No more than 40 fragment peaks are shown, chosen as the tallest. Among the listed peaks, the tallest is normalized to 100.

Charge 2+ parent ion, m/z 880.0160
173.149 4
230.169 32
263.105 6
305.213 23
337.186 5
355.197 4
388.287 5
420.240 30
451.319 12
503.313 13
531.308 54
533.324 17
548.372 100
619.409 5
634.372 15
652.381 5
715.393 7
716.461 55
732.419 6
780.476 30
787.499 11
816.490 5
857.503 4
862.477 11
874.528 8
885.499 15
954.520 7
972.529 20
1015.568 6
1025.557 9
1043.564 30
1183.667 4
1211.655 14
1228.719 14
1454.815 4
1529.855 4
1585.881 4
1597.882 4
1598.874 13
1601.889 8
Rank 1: [+42.0106]-PEPSK[+304.2071]SAPAPK[+304.2071]
Estimated probability: 0.99
Modifications: acetylation on the N-terminus, a TMTpro tag on K5 and a TMTpro tag on K11; Error: +0.1 ppm; Matched intensity: 53%; Bond coverage: 6 of 10; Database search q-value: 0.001; From protein: Histone H2B type 1-B (H2bc3, Q64475); Species: Mus musculus; Stretches of unproven order: P1-K5
What each peak is:
tag ion 305.213
internal APAP 337.186
y(1) 451.319
y(2) 548.372
y(3) 619.409
y(4) 716.461
y(5) 787.499
y(6)-NH3 857.503
y(6) 874.528
b(5) 885.499
b(6)-H2O 954.520
b(6) 972.529
a(7) 1015.568
b(7)-H2O 1025.557
b(7) 1043.564
a(9) 1183.667
b(9) 1211.655

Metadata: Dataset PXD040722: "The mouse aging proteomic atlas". In terms of species, the sample is from Mus musculus. Conditions of this sample: strain: C57BL/6J; genotype: wild type; mixed in run: ages 6, 15, 24 and 30 months. enzyme=trypsin. Measurements were performed with Orbitrap Fusion Lumos as the instrument.